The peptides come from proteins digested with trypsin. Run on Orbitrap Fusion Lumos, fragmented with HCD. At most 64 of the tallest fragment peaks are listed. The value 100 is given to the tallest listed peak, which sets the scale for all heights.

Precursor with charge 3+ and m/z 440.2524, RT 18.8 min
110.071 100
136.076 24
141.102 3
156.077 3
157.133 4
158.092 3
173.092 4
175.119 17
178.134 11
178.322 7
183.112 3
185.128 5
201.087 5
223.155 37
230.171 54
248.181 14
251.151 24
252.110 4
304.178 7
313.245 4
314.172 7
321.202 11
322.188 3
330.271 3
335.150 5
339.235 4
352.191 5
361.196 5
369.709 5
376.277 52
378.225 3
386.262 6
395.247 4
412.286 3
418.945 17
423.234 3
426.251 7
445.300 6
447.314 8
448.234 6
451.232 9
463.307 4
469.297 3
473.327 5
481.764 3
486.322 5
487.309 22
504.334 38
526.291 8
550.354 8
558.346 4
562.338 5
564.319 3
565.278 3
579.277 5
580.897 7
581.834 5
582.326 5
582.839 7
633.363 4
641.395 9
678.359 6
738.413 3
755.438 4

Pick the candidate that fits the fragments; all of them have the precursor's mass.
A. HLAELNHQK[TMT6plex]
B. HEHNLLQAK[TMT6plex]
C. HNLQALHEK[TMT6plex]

Answer: A, HLAELNHQK[TMT6plex]. Matched b and y ion counts: 11 for A, 2 for B and 2 for C.

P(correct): 99%
Assignments:
110.071 Imm-H
157.133 int. LA-CO
173.092 int. AE-CO
185.128 int. LA
201.087 int. AE
223.155 a2
230.171 tag ion
251.151 b2
252.110 int. NH
304.178 b3-H2O
314.172 int. LAE
321.202 y3++
322.188 b3
369.709 y4-NH3++
376.277 y1
378.225 y4++
423.234 a4
426.251 y5-NH3++
451.232 b4
486.322 y2-H2O
487.309 y2-NH3
504.334 y2
526.291 y7-NH3++
564.319 b5
582.839 y8-NH3++
641.395 y3
678.359 b6
738.413 y4-NH3
755.438 y4